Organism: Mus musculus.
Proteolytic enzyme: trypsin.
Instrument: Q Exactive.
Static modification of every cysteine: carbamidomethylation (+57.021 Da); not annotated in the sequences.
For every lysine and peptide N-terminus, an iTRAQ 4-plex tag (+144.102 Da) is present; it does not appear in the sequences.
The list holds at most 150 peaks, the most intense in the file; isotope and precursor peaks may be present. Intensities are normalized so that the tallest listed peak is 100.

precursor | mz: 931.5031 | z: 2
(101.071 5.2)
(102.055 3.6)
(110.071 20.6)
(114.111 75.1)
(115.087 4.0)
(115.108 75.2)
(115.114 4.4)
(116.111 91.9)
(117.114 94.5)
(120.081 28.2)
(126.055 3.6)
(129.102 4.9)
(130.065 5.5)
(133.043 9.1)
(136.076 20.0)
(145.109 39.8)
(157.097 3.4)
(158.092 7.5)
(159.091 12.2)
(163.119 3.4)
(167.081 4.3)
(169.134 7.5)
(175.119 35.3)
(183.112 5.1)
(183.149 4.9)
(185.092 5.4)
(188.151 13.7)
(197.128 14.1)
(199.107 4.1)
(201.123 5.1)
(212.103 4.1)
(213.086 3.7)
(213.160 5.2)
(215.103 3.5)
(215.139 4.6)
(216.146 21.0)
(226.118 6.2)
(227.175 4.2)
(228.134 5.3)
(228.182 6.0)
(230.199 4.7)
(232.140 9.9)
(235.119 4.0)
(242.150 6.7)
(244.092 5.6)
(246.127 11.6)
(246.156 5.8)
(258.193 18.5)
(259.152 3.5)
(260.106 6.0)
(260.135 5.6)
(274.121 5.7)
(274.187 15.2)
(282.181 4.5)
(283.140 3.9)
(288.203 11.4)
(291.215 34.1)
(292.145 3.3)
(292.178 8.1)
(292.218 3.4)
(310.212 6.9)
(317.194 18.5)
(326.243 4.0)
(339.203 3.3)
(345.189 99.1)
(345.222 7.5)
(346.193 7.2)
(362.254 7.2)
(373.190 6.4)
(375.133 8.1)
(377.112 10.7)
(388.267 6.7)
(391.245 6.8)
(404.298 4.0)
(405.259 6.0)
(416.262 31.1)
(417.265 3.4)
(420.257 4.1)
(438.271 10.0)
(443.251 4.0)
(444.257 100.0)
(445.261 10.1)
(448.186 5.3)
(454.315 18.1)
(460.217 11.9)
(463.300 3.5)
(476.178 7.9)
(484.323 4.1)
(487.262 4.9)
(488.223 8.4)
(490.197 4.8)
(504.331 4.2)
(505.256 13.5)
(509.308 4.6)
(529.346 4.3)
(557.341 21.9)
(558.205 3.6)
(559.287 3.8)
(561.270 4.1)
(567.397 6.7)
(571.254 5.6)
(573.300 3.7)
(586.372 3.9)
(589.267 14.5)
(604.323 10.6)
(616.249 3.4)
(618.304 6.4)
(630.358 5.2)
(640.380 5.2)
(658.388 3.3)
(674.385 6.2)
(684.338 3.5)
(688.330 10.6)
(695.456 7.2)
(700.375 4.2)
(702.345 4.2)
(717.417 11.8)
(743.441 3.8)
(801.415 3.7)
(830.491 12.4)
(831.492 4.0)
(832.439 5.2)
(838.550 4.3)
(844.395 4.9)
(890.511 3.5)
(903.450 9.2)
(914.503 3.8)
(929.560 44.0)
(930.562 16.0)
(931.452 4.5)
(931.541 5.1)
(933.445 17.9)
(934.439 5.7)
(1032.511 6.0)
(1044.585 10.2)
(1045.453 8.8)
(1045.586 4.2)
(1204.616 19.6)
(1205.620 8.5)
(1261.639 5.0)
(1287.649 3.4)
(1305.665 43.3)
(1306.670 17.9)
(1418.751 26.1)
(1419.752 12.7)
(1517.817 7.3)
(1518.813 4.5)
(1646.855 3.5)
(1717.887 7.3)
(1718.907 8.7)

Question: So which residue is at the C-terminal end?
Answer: Arginine, symbol R.

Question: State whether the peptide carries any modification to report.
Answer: Nope.

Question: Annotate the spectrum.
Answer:
mz,ion
175.119,y1+ +R
232.140,y2+ +G
345.222,y3+ +I
505.256,y4+ +C
604.323,y5+ +V
830.491,y7+ +LL
929.560,y8+ +V
1044.585,y9+ +D
1204.616,y10+ +C
1305.665,y11+ +T
1418.751,y12+ +I
1517.817,y13+ +V
1646.855,y14+ +E
216.146,b1+ +A
345.189,b2+ +E
444.257,b3+ +V
557.341,b4+ +I
658.388,b5+ +T
933.445,b7+ +CD
1032.511,b8+ +V
158.092,y1-NH3+
488.223,y4-NH3+
700.375,y6-NH3+
1287.649,y11-H2O+
640.380,b5-H2O+
188.151,a1+
317.194,a2+
416.262,a3+
529.346,a4+
197.128,internal-IT-H2O
213.160,internal-VI
215.103,internal-DV
215.139,internal-IT
227.175,internal-LL
246.127,internal-CI-CO
260.106,internal-VC
274.121,internal-CI
326.243,internal-VLL
373.190,internal-LVC
375.133,internal-CDV
377.112,internal-TCD
443.251,internal-EVIT
476.178,internal-TCDV
490.197,internal-ITCD
102.055,Imm-E
133.043,Imm-C(cam)
145.109,intact tag
114.111,tag reporter
115.108,tag reporter
115.114,tag reporter
116.111,tag reporter
117.114,tag reporter
346.193,b2+ iso1
417.265,a3+ iso1
445.261,b3+ iso1
831.492,y7+ iso1
930.562,y8+ iso1
1045.586,y9+ iso1
1205.620,y10+ iso1
1306.670,y11+ iso1
1419.752,y12+ iso1
1518.813,y13+ iso1

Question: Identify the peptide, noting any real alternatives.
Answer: AEVITCDVLLVCIGR
Probability: 0.99

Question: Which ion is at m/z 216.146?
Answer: That peak, m/z 216.146, is b1+: the first residue (A), charge 1+.

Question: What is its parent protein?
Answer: Dihydrolipoyl dehydrogenase, mitochondrial (Dld, O08749), residues 301 to 315.

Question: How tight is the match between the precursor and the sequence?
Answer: Computed m/z 931.5034, giving -0.4 ppm error.

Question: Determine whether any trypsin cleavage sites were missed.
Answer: No, none.